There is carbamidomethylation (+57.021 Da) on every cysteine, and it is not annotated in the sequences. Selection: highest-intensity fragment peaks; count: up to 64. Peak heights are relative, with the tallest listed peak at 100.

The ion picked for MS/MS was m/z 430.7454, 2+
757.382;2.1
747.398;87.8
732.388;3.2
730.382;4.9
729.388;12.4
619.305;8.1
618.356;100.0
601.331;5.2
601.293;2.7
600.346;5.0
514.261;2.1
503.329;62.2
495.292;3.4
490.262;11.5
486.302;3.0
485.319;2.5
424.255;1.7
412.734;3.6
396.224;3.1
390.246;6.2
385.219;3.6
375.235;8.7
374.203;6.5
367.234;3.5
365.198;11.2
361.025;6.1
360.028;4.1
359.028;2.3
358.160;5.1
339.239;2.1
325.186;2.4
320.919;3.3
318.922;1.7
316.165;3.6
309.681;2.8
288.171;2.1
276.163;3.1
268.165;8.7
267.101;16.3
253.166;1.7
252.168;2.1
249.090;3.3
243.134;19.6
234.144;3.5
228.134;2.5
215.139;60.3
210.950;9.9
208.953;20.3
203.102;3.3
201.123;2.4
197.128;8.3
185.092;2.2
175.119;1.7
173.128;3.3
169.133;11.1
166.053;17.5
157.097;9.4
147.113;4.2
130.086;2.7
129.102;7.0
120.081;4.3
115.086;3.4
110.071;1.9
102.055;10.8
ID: LEDLRSK
Certainty: very high, 99%
Modifications: none
Mass error: -0.1 ppm
Matched intensity: 66%
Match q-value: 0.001
Precursor neutral mass: 859.476 Da
Residues the ladder does not order: none
Marked peaks:
- 147.113: y1
- 234.144: y2
- 390.246: y3
- 503.329: y4
- 252.168: y4(2+)
- 618.356: y5
- 309.681: y5(2+)
- 747.398: y6
- 374.203: y6(2+)
- 243.134: b2
- 358.160: b3
- 129.102: y1-18
- 130.086: y1-17
- 485.319: y4-18
- 486.302: y4-17
- 600.346: y5-18
- 601.331: y5-17
- 729.388: y6-18
- 365.198: y6-18(2+)
- 215.139: a2
- 385.219: DLR internal
- 514.261: EDLR internal
- 102.055: imm(E)

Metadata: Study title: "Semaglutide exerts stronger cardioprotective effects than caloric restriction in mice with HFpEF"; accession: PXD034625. The material is from Mus musculus. Enzyme used for proteolysis: trypsin. The fragmentation method was HCD.